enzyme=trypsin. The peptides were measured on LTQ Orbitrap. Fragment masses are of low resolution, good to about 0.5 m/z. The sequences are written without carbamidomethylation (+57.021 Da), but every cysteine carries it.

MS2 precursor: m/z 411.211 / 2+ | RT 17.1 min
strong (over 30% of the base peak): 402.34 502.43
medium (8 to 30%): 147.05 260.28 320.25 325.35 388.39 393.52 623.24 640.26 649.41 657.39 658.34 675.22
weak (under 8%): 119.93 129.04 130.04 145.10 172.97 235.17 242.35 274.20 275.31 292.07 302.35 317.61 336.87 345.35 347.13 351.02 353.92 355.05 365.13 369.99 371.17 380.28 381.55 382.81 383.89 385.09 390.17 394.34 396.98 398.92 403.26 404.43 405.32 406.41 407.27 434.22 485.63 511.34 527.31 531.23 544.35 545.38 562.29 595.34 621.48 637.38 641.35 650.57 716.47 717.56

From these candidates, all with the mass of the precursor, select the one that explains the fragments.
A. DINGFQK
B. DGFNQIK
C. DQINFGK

B: DGFNQIK. Matched b and y ions per candidate: 4 for A, 12 for B and 4 for C.

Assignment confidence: 99%
Identified fragments:
* 402.34 = parent-H2O^2
* 502.43 = y4
* 649.41 = y5
* 675.22 = b6
* 147.05 = y1
* 260.28 = y2
* 658.34 = b6-NH3
* 320.25 = b3
* 325.35 = y5^2
* 657.39 = b6-H2O
* 388.39 = y3
* 172.97 = b2
* 544.35 = b5-H2O
* 562.29 = b5
* 353.92 = y6^2
* 302.35 = b3-H2O
* 434.22 = b4
* 650.57 = y5 M+1